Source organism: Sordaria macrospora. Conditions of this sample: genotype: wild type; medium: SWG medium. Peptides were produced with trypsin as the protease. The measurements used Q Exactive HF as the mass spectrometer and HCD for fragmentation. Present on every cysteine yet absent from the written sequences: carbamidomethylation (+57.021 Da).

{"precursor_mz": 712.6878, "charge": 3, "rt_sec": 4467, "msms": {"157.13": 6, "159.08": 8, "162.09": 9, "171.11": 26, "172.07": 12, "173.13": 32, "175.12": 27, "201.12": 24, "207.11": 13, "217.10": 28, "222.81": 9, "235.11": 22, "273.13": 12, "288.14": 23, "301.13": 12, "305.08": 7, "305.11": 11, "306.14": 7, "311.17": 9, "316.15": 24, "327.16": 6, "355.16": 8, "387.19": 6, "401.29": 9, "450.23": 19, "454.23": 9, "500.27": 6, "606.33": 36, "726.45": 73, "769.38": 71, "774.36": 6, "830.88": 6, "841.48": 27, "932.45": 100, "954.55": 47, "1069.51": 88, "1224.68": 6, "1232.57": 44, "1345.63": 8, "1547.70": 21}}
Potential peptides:
#1 GIFSALSDLYHYYGVTSSR, probability 99%
Molecular formula: C98H142N24O30; Calculated monoisotopic mass: 2135.0324 Da; Precursor mass error: +4.3 ppm; Bonds covered: 10 of 18; Organism: Sordaria macrospora; Order not fixed by the main ion series: G1-I2, F3-L6, S7-D8, G14-V15, T16-S18
Ions assigned: y8 = 932.45, y9 = 1069.51, y7 = 769.38, y10 = 1232.57, y6 = 606.33, int(LS-CO) = 173.13, int(FS-H2O) = 217.10, y1 = 175.12, b2 = 171.11, int(LSD) = 316.15, int(LS) = 201.12, int(FSA-H2O) = 288.14, int(FS) = 235.11, y13 = 1547.70, y4 = 450.23, int(FS-CO) = 207.11, int(YH) = 301.13, int(YH-CO) = 273.13, y11 = 1345.63, int(SA) = 159.08, int(FSA) = 306.14, y13^2 = 774.36